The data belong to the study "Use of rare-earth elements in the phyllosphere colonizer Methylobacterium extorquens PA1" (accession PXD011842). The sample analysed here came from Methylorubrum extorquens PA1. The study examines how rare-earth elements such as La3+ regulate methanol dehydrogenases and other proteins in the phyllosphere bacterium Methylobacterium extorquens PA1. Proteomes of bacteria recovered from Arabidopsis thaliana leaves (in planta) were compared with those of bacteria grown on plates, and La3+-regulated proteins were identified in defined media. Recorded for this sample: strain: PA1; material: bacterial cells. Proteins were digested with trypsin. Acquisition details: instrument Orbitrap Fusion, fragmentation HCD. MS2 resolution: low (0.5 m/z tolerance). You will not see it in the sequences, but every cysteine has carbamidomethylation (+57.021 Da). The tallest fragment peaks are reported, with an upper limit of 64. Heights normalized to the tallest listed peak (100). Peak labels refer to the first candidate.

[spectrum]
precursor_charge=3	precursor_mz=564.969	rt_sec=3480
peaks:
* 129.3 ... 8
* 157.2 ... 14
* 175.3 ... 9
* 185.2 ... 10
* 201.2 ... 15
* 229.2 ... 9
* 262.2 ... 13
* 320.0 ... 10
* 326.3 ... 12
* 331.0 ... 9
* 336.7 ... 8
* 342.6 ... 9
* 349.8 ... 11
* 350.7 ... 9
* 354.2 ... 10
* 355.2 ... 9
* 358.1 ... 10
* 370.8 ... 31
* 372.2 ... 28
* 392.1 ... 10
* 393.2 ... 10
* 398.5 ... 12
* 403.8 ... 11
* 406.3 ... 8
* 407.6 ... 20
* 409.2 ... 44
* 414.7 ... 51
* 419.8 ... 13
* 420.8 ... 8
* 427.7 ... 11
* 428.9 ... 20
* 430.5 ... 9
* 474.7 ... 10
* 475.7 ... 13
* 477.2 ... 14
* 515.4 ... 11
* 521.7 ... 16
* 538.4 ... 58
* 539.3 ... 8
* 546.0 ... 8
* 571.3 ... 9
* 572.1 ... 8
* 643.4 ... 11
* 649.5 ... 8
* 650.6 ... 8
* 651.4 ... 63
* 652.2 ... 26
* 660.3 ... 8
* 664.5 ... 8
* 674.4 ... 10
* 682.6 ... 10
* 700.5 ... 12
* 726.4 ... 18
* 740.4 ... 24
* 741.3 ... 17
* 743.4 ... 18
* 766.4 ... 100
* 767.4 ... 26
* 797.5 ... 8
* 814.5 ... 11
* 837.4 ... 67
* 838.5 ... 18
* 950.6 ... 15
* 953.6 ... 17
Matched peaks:
* 262.2 = y2 +SR
* 409.2 = y3 +F
* 538.4 = y4 +E
* 651.4 = y5 +L
* 326.3 = y5++
* 766.4 = y6 +D
* 837.4 = y7 +A
* 950.6 = y8 +L
* 475.7 = y8++
* 229.2 = b2 +[Carbamyl]-GK
* 336.7 = b6++
* 743.4 = b7 +A
* 428.9 = b8++ +L
* 157.2 = y1-H2O
* 201.2 = a2
* 539.3 = y4 13C
* 652.2 = y5 13C
* 767.4 = y6 13C
* 838.5 = y7 13C
Sequence: [Carbamyl]-GKKVDTALADLEFSR
ID confidence: low
Competing matches: GK[Carbamyl]KVDTALADLEFSR (very low)